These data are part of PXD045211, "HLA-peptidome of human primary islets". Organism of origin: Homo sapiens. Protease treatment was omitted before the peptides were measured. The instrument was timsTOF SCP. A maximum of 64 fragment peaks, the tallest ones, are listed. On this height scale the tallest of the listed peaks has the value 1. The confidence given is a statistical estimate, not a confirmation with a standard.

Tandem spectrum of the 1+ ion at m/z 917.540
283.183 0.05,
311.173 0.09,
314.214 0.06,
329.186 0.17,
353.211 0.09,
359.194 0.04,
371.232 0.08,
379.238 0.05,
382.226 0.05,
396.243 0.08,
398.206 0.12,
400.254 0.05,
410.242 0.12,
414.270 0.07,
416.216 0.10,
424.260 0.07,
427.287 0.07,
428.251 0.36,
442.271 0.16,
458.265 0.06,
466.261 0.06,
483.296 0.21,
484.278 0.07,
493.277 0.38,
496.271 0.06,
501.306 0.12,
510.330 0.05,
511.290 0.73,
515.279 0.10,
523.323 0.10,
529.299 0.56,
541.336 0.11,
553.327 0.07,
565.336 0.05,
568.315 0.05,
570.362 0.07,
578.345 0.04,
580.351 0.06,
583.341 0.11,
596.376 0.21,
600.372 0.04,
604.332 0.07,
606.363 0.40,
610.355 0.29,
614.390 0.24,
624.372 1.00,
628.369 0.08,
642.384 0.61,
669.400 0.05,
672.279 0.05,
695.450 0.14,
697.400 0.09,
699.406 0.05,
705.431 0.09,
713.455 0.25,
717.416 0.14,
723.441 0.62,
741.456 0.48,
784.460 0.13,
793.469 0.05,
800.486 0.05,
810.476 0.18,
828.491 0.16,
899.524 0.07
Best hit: SLLGGTLVSA
Chance of being right: 99%
Modified residues: none | Calculated monoisotopic mass: 916.5229 Da | Share of listed intensity explained: 59% | Backbone bonds with an ion: 8 of 9 | Order taken from the database: S1-L2
Peak annotations:
314.21 int TLV
329.19 int LGGT
371.23 b4
400.25 a5
410.24 b5-H2O
428.25 b5
501.31 a6
511.29 b6-H2O
529.30 b6
604.33 y7
614.39 a7
624.37 b7-H2O
642.38 b7
699.41 y8-H2O
713.46 a8
717.42 y8
723.44 b8-H2O
741.46 b8
800.49 a9
810.48 b9-H2O
828.49 b9
899.52 precursor-H2O